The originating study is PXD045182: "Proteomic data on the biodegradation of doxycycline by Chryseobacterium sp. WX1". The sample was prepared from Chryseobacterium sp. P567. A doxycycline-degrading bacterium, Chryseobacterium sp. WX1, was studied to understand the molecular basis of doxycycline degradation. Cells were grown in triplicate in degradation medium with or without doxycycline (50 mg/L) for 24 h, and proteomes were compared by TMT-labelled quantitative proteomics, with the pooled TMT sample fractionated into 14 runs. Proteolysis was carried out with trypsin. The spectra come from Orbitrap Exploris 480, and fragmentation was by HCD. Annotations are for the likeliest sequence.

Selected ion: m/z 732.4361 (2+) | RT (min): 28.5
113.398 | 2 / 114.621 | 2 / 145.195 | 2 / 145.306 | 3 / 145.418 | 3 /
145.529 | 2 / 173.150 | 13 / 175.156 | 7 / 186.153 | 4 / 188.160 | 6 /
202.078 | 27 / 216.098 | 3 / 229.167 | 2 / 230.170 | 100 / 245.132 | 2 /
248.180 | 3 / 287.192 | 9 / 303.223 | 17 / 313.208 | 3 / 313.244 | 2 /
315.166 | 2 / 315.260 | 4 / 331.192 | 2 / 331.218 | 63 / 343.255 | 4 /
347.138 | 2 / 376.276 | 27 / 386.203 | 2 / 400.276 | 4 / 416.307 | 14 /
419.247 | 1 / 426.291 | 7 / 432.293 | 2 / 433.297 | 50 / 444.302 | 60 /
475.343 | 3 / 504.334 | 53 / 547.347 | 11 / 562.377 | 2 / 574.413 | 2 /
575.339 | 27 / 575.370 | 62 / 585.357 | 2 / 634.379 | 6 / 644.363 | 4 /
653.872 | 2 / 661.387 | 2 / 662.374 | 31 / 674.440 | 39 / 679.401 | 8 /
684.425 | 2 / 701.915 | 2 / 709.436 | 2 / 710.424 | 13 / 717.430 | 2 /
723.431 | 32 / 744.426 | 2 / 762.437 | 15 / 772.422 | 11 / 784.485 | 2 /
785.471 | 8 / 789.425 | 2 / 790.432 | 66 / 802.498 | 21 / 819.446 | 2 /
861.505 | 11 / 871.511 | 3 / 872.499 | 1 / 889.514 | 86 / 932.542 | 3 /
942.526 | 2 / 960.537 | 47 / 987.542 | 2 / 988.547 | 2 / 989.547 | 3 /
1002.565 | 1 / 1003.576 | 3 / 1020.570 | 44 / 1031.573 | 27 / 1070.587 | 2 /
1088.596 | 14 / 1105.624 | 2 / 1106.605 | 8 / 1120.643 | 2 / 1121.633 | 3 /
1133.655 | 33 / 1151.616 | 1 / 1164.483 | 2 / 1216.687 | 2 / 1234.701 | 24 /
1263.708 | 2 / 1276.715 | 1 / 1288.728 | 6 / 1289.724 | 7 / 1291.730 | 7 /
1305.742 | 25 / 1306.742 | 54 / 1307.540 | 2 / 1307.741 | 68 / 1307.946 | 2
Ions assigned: 376.276 = y1 +K(+229.16); 433.297 = y2 +G; 504.334 = y3 +A; 575.370 = y4 +A; 674.440 = y5 +V; 802.498 = y6 +Q; 1020.570 = y8 +MS; 1133.655 = y9 +L; 331.218 = b1 +(+229.16)-T; 444.302 = b2 +L; 575.339 = b3 +M; 662.374 = b4 +S; 790.432 = b5 +Q; 960.537 = b7 +VA; 1031.573 = b8 +A; 1088.596 = b9 +G; 785.471 = y6-NH3; 871.511 = y7-H2O; 872.499 = y7-NH3; 1002.565 = y8-H2O; 426.291 = b2-H2O; 644.363 = b4-H2O; 772.422 = b5-H2O; 942.526 = b7-H2O; 1070.587 = b9-H2O; 303.223 = a1; 416.307 = a2; 547.347 = a3; 634.379 = a4; 762.437 = a5; 932.542 = a7; 1003.576 = a8; 723.431 = precursor-H2O++; 216.098 = internal SQ; 245.132 = internal LM; 315.166 = internal SQV; 347.138 = internal MSQ; 386.203 = internal SQVA; 230.170 = tag ion
Match: (+229.16)-TLMSQVAAGK(+229.16)
Match confidence: near certain, 99%
Calculated monoisotopic mass: 1462.8583 Da; Precursor error: -0.5 ppm; Cleavages seen: 9 of 9; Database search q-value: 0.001; Neutral mass: 1462.858 Da; Order not fixed by the main ion series: none